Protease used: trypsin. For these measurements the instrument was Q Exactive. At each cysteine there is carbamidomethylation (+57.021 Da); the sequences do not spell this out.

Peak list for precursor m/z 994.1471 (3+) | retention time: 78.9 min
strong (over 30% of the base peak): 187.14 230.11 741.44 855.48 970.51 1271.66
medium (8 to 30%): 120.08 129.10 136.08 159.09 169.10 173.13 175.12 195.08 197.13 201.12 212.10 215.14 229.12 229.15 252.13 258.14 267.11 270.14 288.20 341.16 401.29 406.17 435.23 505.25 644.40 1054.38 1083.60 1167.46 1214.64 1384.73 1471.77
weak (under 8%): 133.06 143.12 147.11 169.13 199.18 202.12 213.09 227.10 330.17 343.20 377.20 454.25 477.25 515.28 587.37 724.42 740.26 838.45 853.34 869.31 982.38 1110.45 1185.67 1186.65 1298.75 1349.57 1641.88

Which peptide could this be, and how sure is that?
1) TQIDGDWEHEQGISIGMLDNPGWILR | secure

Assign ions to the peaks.
* 159.09 = imm. W
* 173.13 = int IS-CO
* 175.12 = y1+
* 201.12 = int IS
* 202.12 = a2+
* 212.10 = b2-H2O+
* 213.09 = b2-NH3+
* 229.12 = int ID
* 230.11 = b2+
* 258.14 = int GIS
* 267.11 = int EH
* 288.20 = y2+
* 341.16 = int PGW
* 343.20 = b3+
* 401.29 = y3+
* 454.25 = int PGWI
* 477.25 = y8-NH3++
* 587.37 = y4+
* 724.42 = y6-NH3+
* 741.44 = y6+
* 838.45 = y7-NH3+
* 855.48 = y7+
* 970.51 = y8+
* 1083.60 = y9+
* 1214.64 = y10+
* 1271.66 = y11+
* 1384.73 = y12+
* 1471.77 = y13+
* 1641.88 = y15+

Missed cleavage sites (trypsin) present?
Zero missed sites.